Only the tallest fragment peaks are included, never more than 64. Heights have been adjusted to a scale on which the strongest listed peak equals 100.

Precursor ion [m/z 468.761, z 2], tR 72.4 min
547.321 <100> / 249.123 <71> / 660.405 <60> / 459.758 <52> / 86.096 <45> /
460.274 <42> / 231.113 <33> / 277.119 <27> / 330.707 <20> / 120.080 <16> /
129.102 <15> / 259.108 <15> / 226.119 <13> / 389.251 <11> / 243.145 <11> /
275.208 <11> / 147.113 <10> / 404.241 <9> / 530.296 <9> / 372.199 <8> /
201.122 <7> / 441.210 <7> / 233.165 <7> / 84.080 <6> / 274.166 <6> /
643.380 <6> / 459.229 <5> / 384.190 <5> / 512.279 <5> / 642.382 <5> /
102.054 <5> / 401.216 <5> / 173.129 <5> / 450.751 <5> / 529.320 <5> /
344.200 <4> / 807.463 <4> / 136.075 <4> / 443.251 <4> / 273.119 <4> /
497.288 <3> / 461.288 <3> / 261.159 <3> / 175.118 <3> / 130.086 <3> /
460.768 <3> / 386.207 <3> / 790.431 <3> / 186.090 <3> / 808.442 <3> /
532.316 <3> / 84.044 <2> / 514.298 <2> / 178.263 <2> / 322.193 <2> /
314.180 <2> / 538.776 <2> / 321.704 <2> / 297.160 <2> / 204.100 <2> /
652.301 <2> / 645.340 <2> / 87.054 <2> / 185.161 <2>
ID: EFLSANKK (confidence 99%)
Modified residues: none
Formula: C42H69N11O13
Theoretical neutral mass: 935.5076 Da
Intensity explained: 75%
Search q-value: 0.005
Observed mass: 935.507 Da
Specificity: one end was not made by the enzyme
Order not shown by the fragments: S4-A5
Peak identities: 147.113 [y1], 275.208 [y2], 389.251 [y3], 547.321 [y5], 274.166 [y5^2], 660.405 [y6], 330.707 [y6^2], 404.241 [y7^2], 277.119 [b2], 129.102 [y1-H2O], 130.086 [y1-NH3], 530.296 [y5-NH3], 643.380 [y6-NH3], 321.704 [y6-H2O^2], 322.193 [y6-NH3^2], 259.108 [b2-H2O], 459.229 [b4-H2O], 102.054 [a1], 249.123 [a2], 459.758 [prec-H2O^2], 173.129 [internal LS-CO], 186.090 [internal AN], 201.122 [internal LS], 233.165 [internal FL-CO], 243.145 [internal NK], 261.159 [internal FL], 273.119 [internal SAN], 386.207 [internal LSAN], 401.216 [internal SANK], 84.044 [E-H2O immonium], 84.080 [K-NH3 immonium], 86.096 [L/I immonium], 87.054 [N immonium], 120.080 [F immonium]

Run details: The sample: organism: Saccharomyces cerevisiae. The protease used was trypsin. The experiment used HCD for fragmentation.